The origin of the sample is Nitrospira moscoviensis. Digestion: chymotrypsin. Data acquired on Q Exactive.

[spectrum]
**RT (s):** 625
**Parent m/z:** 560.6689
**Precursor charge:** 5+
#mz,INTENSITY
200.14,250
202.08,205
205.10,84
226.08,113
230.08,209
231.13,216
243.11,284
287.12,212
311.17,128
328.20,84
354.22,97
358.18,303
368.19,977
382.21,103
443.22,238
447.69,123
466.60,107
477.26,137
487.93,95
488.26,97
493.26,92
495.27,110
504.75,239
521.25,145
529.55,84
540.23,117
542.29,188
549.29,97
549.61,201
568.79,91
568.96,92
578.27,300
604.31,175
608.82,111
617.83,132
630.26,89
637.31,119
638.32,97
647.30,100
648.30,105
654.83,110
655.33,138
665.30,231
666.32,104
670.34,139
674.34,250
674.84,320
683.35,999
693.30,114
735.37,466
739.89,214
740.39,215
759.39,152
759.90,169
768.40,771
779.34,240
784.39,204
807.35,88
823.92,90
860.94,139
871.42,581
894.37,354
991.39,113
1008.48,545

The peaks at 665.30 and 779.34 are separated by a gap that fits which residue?
Measured gap 114.04 versus residue mass 114.04: a match to asparagine (N).

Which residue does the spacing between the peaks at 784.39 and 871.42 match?
The gap amounts to 87.03; the matching residue is serine (S) at residue mass 87.03.

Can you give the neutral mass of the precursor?
From (m/z − 1.00728) × 5 we get 2798.308 Da.

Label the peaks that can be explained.
int AK 200.14; b2 202.08; int ND 230.08; int NQ 243.11; y2 287.12; b3 358.18; y3 443.22; b8^2 447.69; a4 493.26; y8^2 504.75; b4 521.25; b10^2 540.23; y4 542.29; y9^2 568.79; b5 578.27; y10^2 604.31; a6 637.31; b6-H2O 647.30; y11^2 654.83; y11^2 13C 655.33; b6 665.30; y12-H2O^2 674.34; y12-NH3^2 674.84; y12^2 683.35; y13^2 739.89; y13^2 13C 740.39; y14-H2O^2 759.39; y14-H2O^2 13C 759.90; y14^2 768.40; b7 779.34; y6 784.39; y15-NH3^2 823.92; y16^2 860.94; y7 871.42; b8 894.37; b9-NH3 991.39; y8 1008.48

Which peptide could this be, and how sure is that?
SNRYGSNDNAGQGLGTAKHSNQVRHM
Confidence: 99%

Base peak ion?
Peak m/z 683.35 -> y12^2: the last 12 residues (GTAKHSNQVRHM), charge 2+.

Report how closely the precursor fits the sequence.
By calculation the m/z is 560.6676, which means an error of +2.4 ppm.